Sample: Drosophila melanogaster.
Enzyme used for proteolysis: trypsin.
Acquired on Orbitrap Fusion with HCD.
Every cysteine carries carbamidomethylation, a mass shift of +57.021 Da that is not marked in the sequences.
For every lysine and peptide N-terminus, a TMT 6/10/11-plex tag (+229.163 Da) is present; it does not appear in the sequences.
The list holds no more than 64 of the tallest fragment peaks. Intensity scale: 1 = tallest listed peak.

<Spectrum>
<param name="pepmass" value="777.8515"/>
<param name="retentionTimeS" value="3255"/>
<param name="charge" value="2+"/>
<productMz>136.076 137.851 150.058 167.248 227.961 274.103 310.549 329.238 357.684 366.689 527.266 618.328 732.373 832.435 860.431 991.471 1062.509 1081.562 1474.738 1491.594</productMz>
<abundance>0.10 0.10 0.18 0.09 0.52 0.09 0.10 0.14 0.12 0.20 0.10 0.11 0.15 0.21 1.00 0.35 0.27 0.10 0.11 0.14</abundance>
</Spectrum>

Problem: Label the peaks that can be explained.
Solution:
150.058 y1
329.238 b1
618.328 b4
732.373 b6
832.435 a7
860.431 b7
991.471 b8
1062.509 b9

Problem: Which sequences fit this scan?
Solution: VSSDGGQMAVEDM - 99%

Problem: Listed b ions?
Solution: b1, b4, b6, b7, b8 and b9.

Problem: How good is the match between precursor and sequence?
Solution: The computed m/z is 777.8525; the error is therefore -1.3 ppm.